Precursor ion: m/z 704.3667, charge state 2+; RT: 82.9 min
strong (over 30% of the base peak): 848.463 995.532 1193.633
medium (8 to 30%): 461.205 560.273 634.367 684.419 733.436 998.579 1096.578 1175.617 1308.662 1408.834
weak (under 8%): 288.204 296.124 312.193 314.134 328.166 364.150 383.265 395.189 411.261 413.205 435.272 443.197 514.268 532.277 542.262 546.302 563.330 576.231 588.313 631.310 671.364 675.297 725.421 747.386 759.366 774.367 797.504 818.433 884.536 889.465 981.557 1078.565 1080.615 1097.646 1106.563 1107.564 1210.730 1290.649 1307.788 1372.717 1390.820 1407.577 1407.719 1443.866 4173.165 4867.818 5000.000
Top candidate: VDPTFDVAQFIR, 0.50; VDPTFDVAQFLR, 0.50
Fragment annotation, taking the likeliest candidate:
- y2, 288.204
- internal DPT-H2O, 296.124
- internal DPT, 314.134
- internal TFD, 364.150
- b4-H2O, 395.189
- b4, 413.205
- y3, 435.272
- internal DPTF, 461.205
- a5, 532.277
- b5-H2O, 542.262
- y4-NH3, 546.302
- b5, 560.273
- y4, 563.330
- y10-H2O++, 588.313
- internal PTFDVA, 631.310
- y5, 634.367
- b6, 675.297
- y6, 733.436
- b7, 774.367
- y7, 848.463
- y8, 995.532
- y9-H2O, 1078.565
- y9, 1096.578
- y10-H2O, 1175.617
- y10, 1193.633
- y11-H2O, 1290.649
- y11, 1308.662
- precursor, 1407.719

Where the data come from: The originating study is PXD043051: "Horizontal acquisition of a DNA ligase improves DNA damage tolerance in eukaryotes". This sample is of Adineta vaga origin. Conditions of this sample: material: whole animal soluble protein extract. Enzyme used for proteolysis: trypsin. Recorded on timsTOF Pro.